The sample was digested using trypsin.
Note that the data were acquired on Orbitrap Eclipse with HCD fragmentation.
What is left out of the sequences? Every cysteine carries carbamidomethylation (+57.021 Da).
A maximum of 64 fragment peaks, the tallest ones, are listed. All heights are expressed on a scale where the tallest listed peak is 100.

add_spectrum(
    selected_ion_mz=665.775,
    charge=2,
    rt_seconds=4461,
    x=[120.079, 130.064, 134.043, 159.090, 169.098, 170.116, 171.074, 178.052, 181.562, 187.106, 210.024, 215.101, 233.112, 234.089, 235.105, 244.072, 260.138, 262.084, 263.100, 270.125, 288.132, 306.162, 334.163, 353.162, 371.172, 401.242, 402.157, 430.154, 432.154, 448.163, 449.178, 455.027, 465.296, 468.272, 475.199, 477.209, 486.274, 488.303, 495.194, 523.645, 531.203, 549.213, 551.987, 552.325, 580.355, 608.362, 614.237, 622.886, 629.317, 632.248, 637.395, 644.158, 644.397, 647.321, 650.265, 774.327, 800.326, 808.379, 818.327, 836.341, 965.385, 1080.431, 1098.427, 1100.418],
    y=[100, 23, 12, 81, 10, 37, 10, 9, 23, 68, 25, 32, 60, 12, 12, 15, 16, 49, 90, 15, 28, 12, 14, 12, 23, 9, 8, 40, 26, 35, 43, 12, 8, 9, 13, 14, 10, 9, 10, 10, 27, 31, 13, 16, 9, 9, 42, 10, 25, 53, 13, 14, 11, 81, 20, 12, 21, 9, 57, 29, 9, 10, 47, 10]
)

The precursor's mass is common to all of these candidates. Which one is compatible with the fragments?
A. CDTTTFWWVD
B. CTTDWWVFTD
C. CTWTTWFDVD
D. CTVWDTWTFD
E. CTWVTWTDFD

Answer: C
A count of matched b and y ions gives 3 for A, 2 for B, 8 for C, 2 for D and 3 for E.

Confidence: 99%
Labelled peaks:
120.079 → immonium F
134.043 → y1
159.090 → immonium W
215.101 → y2-H2O
233.112 → y2
234.089 → a2
235.105 → internal FD-CO
244.072 → b2-H2O
260.138 → internal TW-CO
262.084 → b2
263.100 → internal FD
270.125 → internal TW-H2O
288.132 → internal TW
430.154 → b3-H2O
448.163 → b3
449.178 → internal WFD
531.203 → b4-H2O
549.213 → b4
632.248 → b5-H2O
650.265 → b5
818.327 → b6-H2O
836.341 → b6
965.385 → b7-H2O
1080.431 → b8-H2O
1098.427 → b8